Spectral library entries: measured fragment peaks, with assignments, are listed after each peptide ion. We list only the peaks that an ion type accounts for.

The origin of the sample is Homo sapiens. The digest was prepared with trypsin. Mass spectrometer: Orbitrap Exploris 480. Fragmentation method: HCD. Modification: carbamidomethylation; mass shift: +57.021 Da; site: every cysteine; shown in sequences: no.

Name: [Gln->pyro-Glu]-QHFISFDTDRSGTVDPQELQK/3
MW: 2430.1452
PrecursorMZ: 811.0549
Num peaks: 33
120.081 9 F immonium
129.102 14 y_1-H2O
147.113 18 y_1
221.103 29 a_2
226.118 6 int PQ
242.150 5 int LQ
243.133 5 int EL
249.098 100 b_2
258.145 8 y_2-NH3
275.171 10 y_2
355.161 6 int PQE
388.255 6 y_3
396.166 100 b_3
468.245 7 int PQEL
481.255 18 a_4
509.251 20 b_4
578.271 8 b_5-H2O
596.281 7 b_5
725.343 6 b_6-H2O
725.384 6 y_6-NH3
742.409 47 y_6
787.393 12 y_14^2+
805.385 20 prec-NH3^3+
836.375 7 b_15-H2O^2+
844.907 12 y_15^2+
845.374 9 b_15^2+
857.436 8 y_7
858.377 7 b_7
918.440 17 y_16^2+
953.449 6 y_17-NH3^2+
961.957 95 y_17^2+
1018.499 37 y_18^2+
1092.032 32 y_19^2+
Confidence: 99%